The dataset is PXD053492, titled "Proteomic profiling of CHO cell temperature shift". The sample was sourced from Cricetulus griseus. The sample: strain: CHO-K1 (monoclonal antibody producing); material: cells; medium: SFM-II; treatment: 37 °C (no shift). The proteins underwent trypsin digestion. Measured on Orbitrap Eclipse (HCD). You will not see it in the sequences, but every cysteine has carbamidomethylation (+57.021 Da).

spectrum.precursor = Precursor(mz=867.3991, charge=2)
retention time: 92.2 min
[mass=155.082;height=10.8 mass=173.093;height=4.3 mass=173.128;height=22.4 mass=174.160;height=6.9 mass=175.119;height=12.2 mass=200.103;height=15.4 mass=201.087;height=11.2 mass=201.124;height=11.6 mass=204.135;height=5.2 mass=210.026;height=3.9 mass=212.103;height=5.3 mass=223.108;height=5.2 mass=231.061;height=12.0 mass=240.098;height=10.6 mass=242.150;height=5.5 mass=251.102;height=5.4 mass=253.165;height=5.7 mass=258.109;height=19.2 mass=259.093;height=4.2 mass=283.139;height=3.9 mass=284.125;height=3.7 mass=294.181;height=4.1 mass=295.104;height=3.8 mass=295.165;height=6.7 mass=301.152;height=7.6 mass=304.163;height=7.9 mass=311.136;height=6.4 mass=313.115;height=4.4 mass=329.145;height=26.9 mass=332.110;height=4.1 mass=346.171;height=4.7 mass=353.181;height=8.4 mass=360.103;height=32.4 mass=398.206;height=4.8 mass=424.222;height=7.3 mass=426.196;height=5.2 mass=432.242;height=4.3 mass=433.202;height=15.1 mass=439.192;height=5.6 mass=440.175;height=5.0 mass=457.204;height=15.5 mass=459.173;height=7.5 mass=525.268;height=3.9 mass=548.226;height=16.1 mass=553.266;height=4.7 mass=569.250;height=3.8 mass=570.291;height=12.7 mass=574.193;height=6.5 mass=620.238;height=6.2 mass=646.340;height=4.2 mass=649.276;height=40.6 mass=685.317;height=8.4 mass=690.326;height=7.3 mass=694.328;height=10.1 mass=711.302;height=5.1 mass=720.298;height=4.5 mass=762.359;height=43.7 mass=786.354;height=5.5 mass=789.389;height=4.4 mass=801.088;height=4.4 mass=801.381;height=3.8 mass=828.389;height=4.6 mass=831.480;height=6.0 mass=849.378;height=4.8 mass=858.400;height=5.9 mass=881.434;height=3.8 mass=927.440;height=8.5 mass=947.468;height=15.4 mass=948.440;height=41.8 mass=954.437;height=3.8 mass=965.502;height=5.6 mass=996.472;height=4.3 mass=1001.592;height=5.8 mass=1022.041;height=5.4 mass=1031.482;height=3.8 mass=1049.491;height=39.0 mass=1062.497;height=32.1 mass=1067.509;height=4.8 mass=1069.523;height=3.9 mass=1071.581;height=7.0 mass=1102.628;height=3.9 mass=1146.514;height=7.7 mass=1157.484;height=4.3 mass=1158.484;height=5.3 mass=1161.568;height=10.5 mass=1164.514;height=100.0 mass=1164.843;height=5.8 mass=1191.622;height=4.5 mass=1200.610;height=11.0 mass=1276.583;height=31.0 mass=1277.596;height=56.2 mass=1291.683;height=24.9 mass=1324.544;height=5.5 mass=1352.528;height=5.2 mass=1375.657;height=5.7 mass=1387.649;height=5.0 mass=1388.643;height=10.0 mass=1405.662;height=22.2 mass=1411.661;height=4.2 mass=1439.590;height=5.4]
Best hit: AGAEQLDTWLTDEER (near certain)
Monoisotopic mass: 1732.7904 Da
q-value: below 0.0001
Order not shown by the fragments: A1-A3
Peak annotations: 173.09 -> internal AE-CO, 175.12 -> y1, 200.10 -> b3, 201.09 -> internal AE, 240.10 -> internal EQ-H2O, 242.15 -> internal QL, 258.11 -> internal EQ, 259.09 -> internal EE, 301.15 -> a4, 304.16 -> y2, 311.14 -> b4-H2O, 329.15 -> b4, 433.20 -> y3, 439.19 -> b5-H2O, 440.18 -> b5-NH3, 457.20 -> b5, 548.23 -> y4, 553.27 -> b6-NH3, 570.29 -> b6, 649.28 -> y5, 685.32 -> b7, 694.33 -> y11-H2O(2+), 762.36 -> y6, 786.35 -> b8, 858.40 -> prec-H2O(2+), 948.44 -> y7, 954.44 -> b9-H2O, 1031.48 -> y8-H2O, 1049.49 -> y8, 1067.51 -> b10-H2O, 1146.51 -> y9-H2O, 1164.51 -> y9, 1277.60 -> y10, 1387.65 -> y11-H2O, 1388.64 -> y11-NH3, 1405.66 -> y11